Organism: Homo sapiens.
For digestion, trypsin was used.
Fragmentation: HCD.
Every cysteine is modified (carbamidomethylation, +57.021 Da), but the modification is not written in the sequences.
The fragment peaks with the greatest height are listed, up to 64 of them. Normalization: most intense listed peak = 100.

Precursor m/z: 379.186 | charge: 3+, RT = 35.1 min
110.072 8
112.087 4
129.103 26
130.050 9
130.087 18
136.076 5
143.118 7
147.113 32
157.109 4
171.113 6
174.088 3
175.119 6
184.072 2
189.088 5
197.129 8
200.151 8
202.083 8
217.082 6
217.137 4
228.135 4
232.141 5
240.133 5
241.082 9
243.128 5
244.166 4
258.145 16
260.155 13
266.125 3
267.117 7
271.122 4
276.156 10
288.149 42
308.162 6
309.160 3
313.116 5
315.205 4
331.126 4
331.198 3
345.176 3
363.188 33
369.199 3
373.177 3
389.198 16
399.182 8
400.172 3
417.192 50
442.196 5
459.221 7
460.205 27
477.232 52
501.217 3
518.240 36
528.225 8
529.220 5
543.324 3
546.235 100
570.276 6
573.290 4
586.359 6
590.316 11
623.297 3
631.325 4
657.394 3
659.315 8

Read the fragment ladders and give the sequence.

The precursor ion (m/z 379.186, charge 3+) has a neutral mass of 1134.536 Da.

For the y series, read from the C-terminus and start from water plus a proton (19.018):
y1 147.113: +128.095 = K
y2 276.156: +129.043 = E
y3 363.188: +87.032 = S
y4 477.232: +114.044 = N
y5 590.316: +113.084 = L/I
Between the last y ion and the whole peptide (MH+): 545.23 = an open gap

b series, read from the N-terminus, beginning at a proton (1.007):
b2 288.149: +287.142 = maybe M + R, or T + W; order not shown
b3 417.192: +129.043 = E
b4 546.235: +129.043 = E
b5 659.315: +113.080 = L/I

Combined: [287.142]EELNSEK. These steps give only the mass of each gap. Leu and Ile weigh the same, so both are written L.

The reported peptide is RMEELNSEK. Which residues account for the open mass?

RM accounts for the 287.142 gap (calc. 287.142).
The whole peptide comes to 1134.534 Da, against 1134.536 measured.

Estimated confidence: secure
Fragment ions: 112.087 -> imm. R-17; 129.103 -> y1-18; 130.087 -> y1-17; 147.113 -> y1; 174.088 -> int. NS-28; 184.072 -> int. NS-18; 189.088 -> int. SE-28; 202.083 -> int. NS; 217.082 -> int. SE; 228.135 -> int. LN; 258.145 -> y2-18; 260.155 -> a2; 271.122 -> b2-17; 276.156 -> y2; 288.149 -> b2; 313.116 -> int. NSE-18; 331.126 -> int. NSE; 345.176 -> y3-18; 363.188 -> y3; 389.198 -> a3; 399.182 -> b3-18; 417.192 -> b3; 459.221 -> y4-18; 460.205 -> y4-17; 477.232 -> y4; 518.240 -> a4; 528.225 -> b4-18; 546.235 -> b4; 573.290 -> y5-17; 590.316 -> y5; 631.325 -> a5; 659.315 -> b5